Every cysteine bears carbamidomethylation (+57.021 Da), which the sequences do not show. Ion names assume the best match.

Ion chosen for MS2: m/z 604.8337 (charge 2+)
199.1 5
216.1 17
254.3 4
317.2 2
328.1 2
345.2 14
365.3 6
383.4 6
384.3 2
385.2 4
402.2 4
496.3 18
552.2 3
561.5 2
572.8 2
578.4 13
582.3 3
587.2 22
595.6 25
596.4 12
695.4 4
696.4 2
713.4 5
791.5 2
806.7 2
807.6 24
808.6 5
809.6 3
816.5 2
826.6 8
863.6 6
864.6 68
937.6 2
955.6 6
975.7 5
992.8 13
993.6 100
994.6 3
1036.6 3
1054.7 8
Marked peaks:
ion	m/z
b2-NH3	199.1
b2	216.1
y2	254.3
a3	317.2
b3-NH3	328.1
b3	345.2
y3-H2O	365.3
y3	383.4
b4-NH3	385.2
b4	402.2
y4	496.3
b6-H2O	582.3
parent-H2O++	595.6
b7-H2O	695.4
b7	713.4
y7	807.6
b8	826.6
y8	864.6
b9-H2O	937.6
b9	955.6
y9-H2O	975.7
y9	993.6
y9 iso1	994.6
b10-H2O	1036.6
b10	1054.7
Likeliest peptide: SQEGPTIIEVK(+8.01) (99%)
Molecular formula: C46[13C]6H89N11[15N]2O19; Calculated monoisotopic mass: 1207.6540 Da; Bonds covered: 7 of 10; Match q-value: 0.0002; Precursor neutral mass: 1207.653 Da

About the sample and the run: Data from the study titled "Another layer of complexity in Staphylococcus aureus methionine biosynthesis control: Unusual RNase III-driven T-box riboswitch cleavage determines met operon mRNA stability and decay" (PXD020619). The sample is from Staphylococcus aureus subsp. aureus str. Newman. Proteolysis was carried out with trypsin. Tandem mass spectra were obtained by CID. Fragments were measured at unit resolution, so match them within 0.5 m/z.